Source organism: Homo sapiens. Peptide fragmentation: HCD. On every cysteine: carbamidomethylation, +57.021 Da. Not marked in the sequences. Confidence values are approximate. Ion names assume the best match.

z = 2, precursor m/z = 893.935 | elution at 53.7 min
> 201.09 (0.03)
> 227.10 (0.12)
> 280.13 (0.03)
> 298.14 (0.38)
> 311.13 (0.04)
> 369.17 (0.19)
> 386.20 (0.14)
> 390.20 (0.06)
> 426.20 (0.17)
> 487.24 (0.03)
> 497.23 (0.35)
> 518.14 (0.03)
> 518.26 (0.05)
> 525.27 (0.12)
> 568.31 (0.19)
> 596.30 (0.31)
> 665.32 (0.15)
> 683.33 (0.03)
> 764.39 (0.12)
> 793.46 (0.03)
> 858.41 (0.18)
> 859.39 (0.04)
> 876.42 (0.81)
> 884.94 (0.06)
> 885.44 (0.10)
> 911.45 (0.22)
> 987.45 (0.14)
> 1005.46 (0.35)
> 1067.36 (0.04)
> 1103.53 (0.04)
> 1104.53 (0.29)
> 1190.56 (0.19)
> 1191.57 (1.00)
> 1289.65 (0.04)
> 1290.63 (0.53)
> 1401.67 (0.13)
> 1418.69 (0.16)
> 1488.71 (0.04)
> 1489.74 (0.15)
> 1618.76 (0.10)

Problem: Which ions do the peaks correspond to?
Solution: 390.20: y3; 518.26: y4; 665.32: y5; 876.42: y7; 1005.46: y8; 1104.53: y9; 1191.57: y10; 1290.63: y11; 1418.69: y12; 1489.74: y13; 1618.76: y14; 858.41: y15++; 298.14: b3; 369.17: b4; 497.23: b5; 596.30: b6; 683.33: b7; 911.45: b9; 859.39: y7-NH3; 987.45: y8-H2O; 1401.67: y12-NH3; 280.13: b3-H2O; 764.39: b8-H2O; 568.31: a6; 884.94: precursor-H2O++; 885.44: precursor-NH3++; 201.09: EA internal; 227.10: PE internal; 386.20: AQVS internal; 426.20: PEAQ internal; 525.27: PEAQV internal

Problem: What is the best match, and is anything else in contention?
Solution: APEAQVSVQ[+0.9840]PNFQQDK
Match confidence: very high, 99%

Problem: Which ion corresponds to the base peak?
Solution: The peak at m/z 1191.57 is y10: the last 10 residues (SVQPNFQQDK), charge 1+.

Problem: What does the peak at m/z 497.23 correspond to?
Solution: Assignment for m/z 497.23: b5, i.e. the first 5 residues (APEAQ), charge 1+.

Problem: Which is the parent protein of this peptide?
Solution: Prostaglandin-H2 D-isomerase (PTGDS, P41222), residues 23 to 38.